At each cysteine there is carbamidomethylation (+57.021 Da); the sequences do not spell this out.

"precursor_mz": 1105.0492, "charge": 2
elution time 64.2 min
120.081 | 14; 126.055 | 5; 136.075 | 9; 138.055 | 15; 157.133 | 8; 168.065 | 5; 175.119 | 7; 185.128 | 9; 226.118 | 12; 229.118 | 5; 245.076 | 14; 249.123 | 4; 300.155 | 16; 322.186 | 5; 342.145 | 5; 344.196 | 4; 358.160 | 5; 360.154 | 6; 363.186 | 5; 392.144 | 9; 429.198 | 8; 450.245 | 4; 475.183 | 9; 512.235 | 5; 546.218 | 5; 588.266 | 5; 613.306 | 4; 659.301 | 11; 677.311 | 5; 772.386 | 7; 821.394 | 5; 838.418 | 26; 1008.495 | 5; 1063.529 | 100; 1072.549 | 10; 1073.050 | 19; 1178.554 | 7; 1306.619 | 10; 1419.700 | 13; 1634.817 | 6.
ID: ALDEFTIIQDPQPQYQFR 99%
Molecular formula: C101H149N25O31
Monoisotopic mass: 2208.0851 Da
Precursor mass error: -0.6 ppm
Bond coverage: 13 of 17
Peaks accounted for:
imm. F: 120.081
imm. Y: 136.075
a2: 157.133
y1: 175.119
b2: 185.128
int. PQ: 226.118
int. LD: 229.118
int. DE: 245.076
int. FT: 249.123
b3: 300.155
y2: 322.186
int. LDE: 358.160
int. DEF: 392.144
b4: 429.198
y3: 450.245
y4: 613.306
b6-H2O: 659.301
b6: 677.311
b7-H2O: 772.386
y6-NH3: 821.394
y6: 838.418
y8: 1063.529
y9: 1178.554
y10: 1306.619
y11: 1419.700

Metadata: Sample species: Mus musculus. Sample conditions: strain: CD1; material: plasma; extract: heparin-bound fraction; health: normal pancreas. Cleaved with trypsin. Acquired on Q Exactive.